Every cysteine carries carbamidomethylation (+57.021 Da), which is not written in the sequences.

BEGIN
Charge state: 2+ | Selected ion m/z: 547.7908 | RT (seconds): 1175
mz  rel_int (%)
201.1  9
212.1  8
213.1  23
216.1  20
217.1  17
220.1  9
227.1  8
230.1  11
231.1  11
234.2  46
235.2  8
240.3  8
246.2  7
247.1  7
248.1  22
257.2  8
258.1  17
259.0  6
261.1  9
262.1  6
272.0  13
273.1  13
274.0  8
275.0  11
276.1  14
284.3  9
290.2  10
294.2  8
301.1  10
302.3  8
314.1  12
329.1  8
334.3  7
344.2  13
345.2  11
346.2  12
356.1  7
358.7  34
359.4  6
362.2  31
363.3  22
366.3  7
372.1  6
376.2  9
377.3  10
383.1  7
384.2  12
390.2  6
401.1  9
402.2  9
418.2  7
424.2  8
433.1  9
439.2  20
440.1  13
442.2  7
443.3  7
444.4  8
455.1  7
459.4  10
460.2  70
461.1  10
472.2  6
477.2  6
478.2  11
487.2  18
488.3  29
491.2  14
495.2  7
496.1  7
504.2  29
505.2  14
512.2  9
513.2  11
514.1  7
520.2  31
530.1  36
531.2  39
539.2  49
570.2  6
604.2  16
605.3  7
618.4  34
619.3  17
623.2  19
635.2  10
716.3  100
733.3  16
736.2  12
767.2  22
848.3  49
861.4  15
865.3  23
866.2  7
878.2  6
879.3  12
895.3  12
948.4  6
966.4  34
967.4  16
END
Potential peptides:
* KTELYPESK, probability 0.99
PTMs: none
Calculated mass: 1093.5655 Da
Precursor error: +1.4 ppm
Cleavages seen: 6 of 8
Species: Bacillus subtilis
Observed mass: 1093.567 Da
Cleavage: one end was not made by the enzyme
Order taken from the database: P6-E7, S8-K9
Ions assigned:
| m/z | ion |
|---|---|
| 212.1 | b2-H2O+ |
| 213.1 | b2-NH3+ |
| 216.1 | y2-H2O+ |
| 230.1 | b2+ |
| 234.2 | y2+ |
| 442.2 | y4-H2O+ |
| 443.3 | y4-NH3+ |
| 455.1 | b4-NH3+ |
| 460.2 | y4+ |
| 461.1 | y4+ 13C |
| 472.2 | b4+ |
| 623.2 | y5+ |
| 635.2 | b5+ |
| 736.2 | y6+ |
| 861.4 | b7+ |
| 865.3 | y7+ |
| 866.2 | y7+ 13C |
| 966.4 | y8+ |
| 967.4 | y8+ 13C |

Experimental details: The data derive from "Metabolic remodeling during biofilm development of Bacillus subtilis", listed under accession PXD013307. Organism: Bacillus subtilis subsp. subtilis NCIB 3610 = ATCC 6051 = DSM 10. The sample: strain: NCIB 3610; material: pellicle biofilm cells; time: 32 h. Protease for the digest: trypsin. The method of fragmentation was HCD. Fragment m/z values are accurate only to about 0.5.